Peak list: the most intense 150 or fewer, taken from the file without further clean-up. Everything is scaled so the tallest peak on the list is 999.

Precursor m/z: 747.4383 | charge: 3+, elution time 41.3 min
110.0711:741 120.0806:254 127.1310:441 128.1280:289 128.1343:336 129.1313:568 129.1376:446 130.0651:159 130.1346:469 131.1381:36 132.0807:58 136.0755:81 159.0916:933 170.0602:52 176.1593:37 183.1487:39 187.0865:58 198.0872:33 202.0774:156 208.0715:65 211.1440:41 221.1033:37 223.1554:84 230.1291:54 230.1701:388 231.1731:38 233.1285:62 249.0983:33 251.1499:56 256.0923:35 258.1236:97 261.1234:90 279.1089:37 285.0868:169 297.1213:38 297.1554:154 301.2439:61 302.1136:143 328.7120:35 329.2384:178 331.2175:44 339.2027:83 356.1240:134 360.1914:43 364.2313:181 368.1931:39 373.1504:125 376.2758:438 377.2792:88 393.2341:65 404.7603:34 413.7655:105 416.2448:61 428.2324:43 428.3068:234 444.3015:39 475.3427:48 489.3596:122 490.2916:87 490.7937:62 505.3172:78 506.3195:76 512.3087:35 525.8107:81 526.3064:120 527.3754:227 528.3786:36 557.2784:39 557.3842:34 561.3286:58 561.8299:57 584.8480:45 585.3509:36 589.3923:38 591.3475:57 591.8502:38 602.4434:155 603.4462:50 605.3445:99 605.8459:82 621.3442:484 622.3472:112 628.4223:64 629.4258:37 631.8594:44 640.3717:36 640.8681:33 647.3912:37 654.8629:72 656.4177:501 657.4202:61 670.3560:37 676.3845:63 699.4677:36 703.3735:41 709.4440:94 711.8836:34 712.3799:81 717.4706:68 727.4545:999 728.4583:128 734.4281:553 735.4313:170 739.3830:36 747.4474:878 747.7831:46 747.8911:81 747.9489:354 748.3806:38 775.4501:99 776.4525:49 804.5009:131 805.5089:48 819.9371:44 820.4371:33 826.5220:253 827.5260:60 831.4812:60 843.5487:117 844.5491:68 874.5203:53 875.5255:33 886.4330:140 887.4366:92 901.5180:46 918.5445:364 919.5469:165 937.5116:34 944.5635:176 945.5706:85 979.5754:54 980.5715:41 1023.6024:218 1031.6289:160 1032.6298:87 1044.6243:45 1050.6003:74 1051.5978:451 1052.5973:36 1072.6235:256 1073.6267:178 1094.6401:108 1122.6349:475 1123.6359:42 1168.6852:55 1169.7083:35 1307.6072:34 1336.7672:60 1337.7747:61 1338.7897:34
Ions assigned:
* 376.2758 = y1+
* 489.3596 = y2+
* 602.4434 = y3+
* 717.4706 = y4+
* 804.5009 = y5+
* 918.5445 = y6+
* 1031.6289 = y7+
* 1168.6852 = y8+
* 584.8480 = y8++
* 393.2341 = b1+
* 621.3442 = b3+
* 734.4281 = b4+
* 831.4812 = b5+
* 944.5635 = b6+
* 1072.6235 = b7+
* 605.3445 = b8++
* 819.9371 = b12++
* 901.5180 = y6-NH3+
* 1044.6243 = a7+
* 339.2027 = internal PLQ
* 110.0711 = imm(H)
* 136.0755 = imm(Y)
* 230.1701 = intact tag
* 127.1310 = reporter ion
* 128.1280 = reporter ion
* 128.1343 = reporter ion
* 129.1313 = reporter ion
* 129.1376 = reporter ion
* 130.1346 = reporter ion
* 131.1381 = reporter ion
* 231.1731 = intact tag isotope
* 377.2792 = y1+ isotope
* 585.3509 = y8++ isotope
* 603.4462 = y3+ isotope
* 605.8459 = b8++ isotope
* 622.3472 = b3+ isotope
* 735.4313 = b4+ isotope
* 805.5089 = y5+ isotope
* 820.4371 = b12++ isotope
* 919.5469 = y6+ isotope
* 945.5706 = b6+ isotope
* 1032.6298 = y7+ isotope
* 1073.6267 = b7+ isotope
Peptide candidates:
1) [TMT6plex]-YIDIPLQHINSDLLK[TMT6plex], probability 0.99
Bond coverage: 13 of 14; Observed mass: 2239.293 Da; Specificity: one end was not made by the enzyme

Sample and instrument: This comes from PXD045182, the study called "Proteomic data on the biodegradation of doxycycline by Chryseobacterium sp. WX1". Organism: Chryseobacterium sp. P567. Recorded for this sample: strain: WX1; material: cells; time: 24 h; medium: doxycycline degradation medium. The sample was digested using trypsin. Which instrument and fragmentation? Orbitrap Exploris 480 and HCD.